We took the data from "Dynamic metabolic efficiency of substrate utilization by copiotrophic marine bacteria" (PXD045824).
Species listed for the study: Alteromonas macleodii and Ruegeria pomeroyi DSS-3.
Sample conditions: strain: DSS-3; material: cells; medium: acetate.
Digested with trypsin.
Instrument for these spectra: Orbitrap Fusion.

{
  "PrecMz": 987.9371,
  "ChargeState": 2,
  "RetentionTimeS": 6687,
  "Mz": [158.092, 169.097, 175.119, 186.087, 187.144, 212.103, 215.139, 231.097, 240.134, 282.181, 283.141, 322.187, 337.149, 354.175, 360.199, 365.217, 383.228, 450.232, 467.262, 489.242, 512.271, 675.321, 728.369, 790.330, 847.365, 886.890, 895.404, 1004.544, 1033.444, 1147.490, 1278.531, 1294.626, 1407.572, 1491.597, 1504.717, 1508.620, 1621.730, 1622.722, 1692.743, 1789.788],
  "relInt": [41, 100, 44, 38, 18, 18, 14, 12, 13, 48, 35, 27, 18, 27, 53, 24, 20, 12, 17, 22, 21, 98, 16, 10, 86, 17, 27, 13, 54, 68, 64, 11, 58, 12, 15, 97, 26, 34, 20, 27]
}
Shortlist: {"NAPALTEMNWGDWEGQR": 0.99}
PTMs: none; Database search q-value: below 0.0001; From protein: Phosphoglycerate mutase family protein (SPO0552, Q5LVZ2); Location: 72-88; Taxon: Ruegeria pomeroyi; Neutral mass: 1973.860 Da; Order not fixed by the main ion series: N1-A2, G11-D12, G15-Q16
Peak assignments: 158.092 a2, 169.097 internal-AP, 175.119 y1, 186.087 b2, 187.144 internal-LT-CO, 215.139 internal-LT, 231.097 internal-TE, 240.134 internal-APA, 282.181 internal-PAL, 283.141 b3, 337.149 b4-NH3, 354.175 b4, 360.199 y3, 383.228 internal-PALT, 450.232 b5-NH3, 467.262 b5, 489.242 y4, 512.271 internal-PALTE, 675.321 y5, 847.365 y7, 886.890 y15-NH3++, 895.404 y15++, 1033.444 y8, 1147.490 y9, 1278.531 y10, 1407.572 y11, 1491.597 y12-NH3, 1508.620 y12, 1692.743 y14, 1789.788 y15